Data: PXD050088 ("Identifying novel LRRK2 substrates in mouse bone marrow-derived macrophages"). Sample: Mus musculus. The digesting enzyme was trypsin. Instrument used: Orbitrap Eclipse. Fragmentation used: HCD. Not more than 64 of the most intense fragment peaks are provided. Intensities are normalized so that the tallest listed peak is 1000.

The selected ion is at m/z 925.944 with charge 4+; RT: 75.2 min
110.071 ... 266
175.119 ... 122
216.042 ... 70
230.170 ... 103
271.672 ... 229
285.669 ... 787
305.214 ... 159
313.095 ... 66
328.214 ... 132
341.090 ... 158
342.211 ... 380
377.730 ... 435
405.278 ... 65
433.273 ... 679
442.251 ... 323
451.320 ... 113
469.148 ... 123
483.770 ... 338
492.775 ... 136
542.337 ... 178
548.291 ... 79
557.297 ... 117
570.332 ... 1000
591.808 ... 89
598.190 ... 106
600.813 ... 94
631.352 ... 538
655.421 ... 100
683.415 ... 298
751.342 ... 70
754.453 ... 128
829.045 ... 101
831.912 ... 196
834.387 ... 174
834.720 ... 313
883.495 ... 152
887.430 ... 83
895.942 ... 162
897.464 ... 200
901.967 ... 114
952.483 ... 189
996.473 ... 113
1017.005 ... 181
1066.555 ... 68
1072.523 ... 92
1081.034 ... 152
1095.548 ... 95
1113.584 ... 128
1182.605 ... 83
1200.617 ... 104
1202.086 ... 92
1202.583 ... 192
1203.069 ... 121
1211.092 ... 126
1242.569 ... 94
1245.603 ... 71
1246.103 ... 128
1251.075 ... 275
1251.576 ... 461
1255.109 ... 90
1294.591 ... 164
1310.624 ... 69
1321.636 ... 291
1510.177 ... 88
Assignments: 110.071: imm(H), 175.119: y1, 285.669: b2++, 305.214: intact tag, 342.211: b3++, 377.730: b4++, 405.278: a1, 433.273: b1, 442.251: b5++, 483.770: b6-H2O++, 492.775: b6++, 542.337: a2, 548.291: b7-H2O++, 557.297: b7++, 570.332: b2, 591.808: b8-H3PO4++, 631.352: y5, 655.421: a3, 683.415: b3, 754.453: b4, 831.912: y14++, 883.495: b5, 887.430: y15-NH3++, 895.942: y15++, 952.483: y16++, 996.473: y8, 1017.005: y17++, 1072.523: y18-NH3++, 1081.034: y18++, 1095.548: y9, 1113.584: b7, 1182.605: b8-H3PO4, 1202.086: y20-H2O++, 1202.583: y20-NH3++, 1211.092: y20++, 1245.603: y21-H3PO4++, 1246.103: y21-H3PO4++ iso1, 1294.591: y21++, 1321.636: y11
Suggested sequence: (tmtpro)-QHIAETES(ph)PYQELQGQRPEVYSDLNTQR, probable, 85%; alternatively (tmtpro)-QHIAETESPY(ph)QELQGQRPEVYSDLNTQR, unlikely, 15%
Molecular formula: C149[13C]7H244N43[15N]2O57P | Protein: TYRO protein tyrosine kinase-binding protein (Tyrobp, O54885) | Protein positions: 83-110 | Species: Mus musculus | Precursor neutral mass: 3699.747 Da